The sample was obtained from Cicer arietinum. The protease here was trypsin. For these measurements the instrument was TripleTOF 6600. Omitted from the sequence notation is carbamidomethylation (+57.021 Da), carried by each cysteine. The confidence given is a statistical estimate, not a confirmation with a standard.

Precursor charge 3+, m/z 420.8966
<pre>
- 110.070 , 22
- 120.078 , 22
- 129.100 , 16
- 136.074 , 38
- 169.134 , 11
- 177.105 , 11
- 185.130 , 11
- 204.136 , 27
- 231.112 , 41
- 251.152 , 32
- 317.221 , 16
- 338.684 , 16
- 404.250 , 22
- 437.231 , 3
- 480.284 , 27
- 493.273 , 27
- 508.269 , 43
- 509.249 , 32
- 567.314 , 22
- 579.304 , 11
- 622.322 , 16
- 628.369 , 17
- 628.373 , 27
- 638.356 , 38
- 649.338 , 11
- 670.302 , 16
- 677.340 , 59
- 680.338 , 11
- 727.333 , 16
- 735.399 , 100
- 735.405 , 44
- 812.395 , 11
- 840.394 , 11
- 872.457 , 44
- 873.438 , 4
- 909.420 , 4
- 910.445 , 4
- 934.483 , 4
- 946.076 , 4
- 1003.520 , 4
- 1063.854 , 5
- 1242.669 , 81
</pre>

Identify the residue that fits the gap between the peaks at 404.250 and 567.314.
The difference is 163.064, which corresponds to tyrosine (Y), residue mass 163.063.

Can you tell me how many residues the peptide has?
Length: 11 residues.

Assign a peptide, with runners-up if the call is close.
1) QFLHPAYSLGK, confident, 99%

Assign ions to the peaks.
y2: 204.136
y3: 317.221
y4: 404.250
y5: 567.314
y6: 638.356
y7: 735.405
y8: 872.457
y9^2: 493.273
b4-H2O: 508.269
b4-NH3: 509.249
b6-NH3: 677.340
b6-H2O^2: 338.684
b7-NH3: 840.394
int. LH: 251.152
Imm-H: 110.070
Imm-Y: 136.074

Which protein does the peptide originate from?
Protein EXORDIUM-like 2 (LOC101501714, A0A1S2YI52), residues 106 to 116.